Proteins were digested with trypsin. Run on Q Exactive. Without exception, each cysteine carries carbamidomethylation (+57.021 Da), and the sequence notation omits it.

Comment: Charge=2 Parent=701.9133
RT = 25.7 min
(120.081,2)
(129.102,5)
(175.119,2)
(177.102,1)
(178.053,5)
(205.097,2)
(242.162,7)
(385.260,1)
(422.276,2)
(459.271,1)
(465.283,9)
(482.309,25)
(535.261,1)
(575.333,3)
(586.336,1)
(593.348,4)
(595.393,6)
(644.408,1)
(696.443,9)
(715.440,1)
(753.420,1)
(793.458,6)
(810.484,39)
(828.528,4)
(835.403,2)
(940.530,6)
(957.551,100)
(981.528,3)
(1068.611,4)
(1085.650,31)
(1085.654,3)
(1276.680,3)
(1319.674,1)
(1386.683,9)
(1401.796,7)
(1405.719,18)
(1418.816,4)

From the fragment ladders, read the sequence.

The precursor m/z of 701.9133 at charge 2+ translates to a neutral mass of 1401.812 Da.

y ladder (C-terminus first), start = water + proton (19.018):
y1 175.119: +156.101 = R
y3 385.260: +210.141 = perhaps L/I + P (order unknown)
y4 482.309: +97.049 = P
y5 595.393: +113.084 = L/I
y6 696.443: +101.050 = T
y7 810.484: +114.041 = N
y8 957.551: +147.067 = F
y9 1085.650: +128.099 = K
Taking the last y ion from MH+ leaves 317.17 = an unread stretch

Start at 1.007 (a proton) and follow the b series from the N-terminus:
b2 205.097: +204.090 = perhaps F + G (order unknown)
b(n) 593.348: +388.251 = an unread stretch

From b 205.097, y 1085.650 and the neutral mass: 113.08 = L/I

Partial sequence: [gap 204.090]LKFNTLP[gap 210.141]R. L is written for L/I.

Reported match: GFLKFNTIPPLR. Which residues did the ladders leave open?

Gap 204.090 -> GF (204.090)
Gap 210.141 -> PL (210.137)
The whole peptide comes to 1401.813 Da, against 1401.812 measured.

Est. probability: 0.99
Assignments:
ion	m/z
y1	175.119
y3	385.260
y4	482.309
y5	595.393
y6	696.443
y7	810.484
y8	957.551
y9	1085.650
b2	205.097
b5	593.348
y4-NH3	465.283
y7-NH3	793.458
y8-NH3	940.530
b5-H2O	575.333
a2	177.102
imm. F	120.081